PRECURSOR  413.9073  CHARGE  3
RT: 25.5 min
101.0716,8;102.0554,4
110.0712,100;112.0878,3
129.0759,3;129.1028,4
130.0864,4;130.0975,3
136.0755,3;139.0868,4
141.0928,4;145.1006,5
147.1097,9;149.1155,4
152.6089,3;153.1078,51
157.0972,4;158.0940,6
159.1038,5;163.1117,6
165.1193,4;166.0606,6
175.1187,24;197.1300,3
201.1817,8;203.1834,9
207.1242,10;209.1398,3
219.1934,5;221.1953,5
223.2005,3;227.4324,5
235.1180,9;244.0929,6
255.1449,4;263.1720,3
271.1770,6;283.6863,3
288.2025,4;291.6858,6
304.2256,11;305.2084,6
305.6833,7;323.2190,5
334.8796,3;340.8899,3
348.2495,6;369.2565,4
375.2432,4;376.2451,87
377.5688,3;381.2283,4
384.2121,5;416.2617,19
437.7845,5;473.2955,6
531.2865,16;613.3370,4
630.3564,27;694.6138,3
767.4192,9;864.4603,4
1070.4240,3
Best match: [iTRAQ8plex]-APHVDQLR
Posterior probability: 99%
Alternatives: none
Mods: an iTRAQ 8-plex tag on the N-terminus
Molecular formula: C47[13C]7H90N17[15N]O15
Monoisotopic mass: 1238.7038 Da
Residues whose order the peaks leave open: none
Interpreted peaks: 101.07 = imm(Q) | 110.07 = imm(H) | 112.09 = imm(R-NH3) | 158.09 = y1-NH3 | 175.12 = y1 | 207.12 = internal PH-CO | 235.12 = internal PH | 244.09 = internal DQ | 271.18 = y2-NH3 | 288.20 = y2 | 305.68 = b3++ | 348.25 = a1 | 376.25 = b1 | 384.21 = y6++ | 416.26 = y3 | 473.30 = b2 | 531.29 = y4 | 613.34 = y5-NH3 | 630.36 = y5 | 767.42 = y6 | 864.46 = y7

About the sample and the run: Source organism: Capra hircus. Conditions of this sample: strain: Anhui white goat; material: ovary; itraq mix: prepubertal and pubertal ovaries. The sample was digested using trypsin. MS instrument: Q Exactive HF.